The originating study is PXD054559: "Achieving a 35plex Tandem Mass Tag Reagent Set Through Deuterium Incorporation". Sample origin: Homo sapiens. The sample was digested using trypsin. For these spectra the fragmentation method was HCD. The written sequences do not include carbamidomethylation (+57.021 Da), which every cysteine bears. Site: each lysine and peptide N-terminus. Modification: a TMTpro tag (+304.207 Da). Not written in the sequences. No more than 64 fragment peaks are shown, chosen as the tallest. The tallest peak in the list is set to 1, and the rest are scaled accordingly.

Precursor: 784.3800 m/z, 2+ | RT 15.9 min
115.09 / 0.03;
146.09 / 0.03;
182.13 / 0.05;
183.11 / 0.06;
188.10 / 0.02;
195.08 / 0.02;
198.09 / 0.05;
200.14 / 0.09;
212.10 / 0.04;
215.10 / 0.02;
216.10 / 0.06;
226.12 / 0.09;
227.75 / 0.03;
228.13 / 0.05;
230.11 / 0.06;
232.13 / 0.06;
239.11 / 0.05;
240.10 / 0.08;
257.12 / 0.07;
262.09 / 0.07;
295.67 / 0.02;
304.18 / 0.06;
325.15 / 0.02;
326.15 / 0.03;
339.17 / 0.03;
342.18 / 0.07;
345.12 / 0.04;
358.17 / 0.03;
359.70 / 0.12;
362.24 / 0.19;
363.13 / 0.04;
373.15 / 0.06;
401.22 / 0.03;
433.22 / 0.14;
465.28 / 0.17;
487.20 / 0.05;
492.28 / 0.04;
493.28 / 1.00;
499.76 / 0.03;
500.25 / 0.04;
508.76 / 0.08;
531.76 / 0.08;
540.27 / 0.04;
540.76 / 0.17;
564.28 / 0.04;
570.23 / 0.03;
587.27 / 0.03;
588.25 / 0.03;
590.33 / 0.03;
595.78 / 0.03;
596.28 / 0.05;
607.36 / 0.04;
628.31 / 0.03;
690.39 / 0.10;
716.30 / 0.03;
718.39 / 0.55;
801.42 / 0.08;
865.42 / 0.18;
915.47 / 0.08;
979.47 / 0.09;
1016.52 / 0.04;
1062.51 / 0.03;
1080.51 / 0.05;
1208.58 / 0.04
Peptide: GMPQM[Oxidation]NTQQVN
Conf.: 0.99
Other candidates: none close
Modifications: oxidation on M5 | Error: -0.0 ppm | Explained intensity: 70% | Protein match: Caprin-1 (CAPRIN1, Q14444) | Residues whose order the peaks leave open: V10-N11
Fragment matches: 188.10 [int NT-CO], 198.09 [int NT-H2O], 200.14 [int QV-CO], 212.10 [int TQ-H2O], 215.10 [y(2)-NH3], 216.10 [int NT], 226.12 [int PQ], 228.13 [int QV], 230.11 [int TQ], 232.13 [y(2)], 257.12 [int QQ], 262.09 [int M[Oxidation]N], 342.18 [y(3)-H2O], 345.12 [int M[Oxidation]NT-H2O], 358.17 [int TQQ], 362.24 [b(1)], 363.13 [int M[Oxidation]NT], 373.15 [int PQM[Oxidation]], 465.28 [a(2)], 487.20 [int PQM[Oxidation]N], 493.28 [b(2)], 588.25 [int PQM[Oxidation]NT], 590.33 [b(3)], 690.39 [a(4)], 716.30 [int PQM[Oxidation]NTQ], 718.39 [b(4)], 801.42 [b(5)-CH4SO], 865.42 [b(5)], 915.47 [b(6)-CH4SO], 979.47 [b(6)], 1016.52 [b(7)-CH4SO], 1062.51 [b(7)-H2O], 1080.51 [b(7)], 1208.58 [b(8)]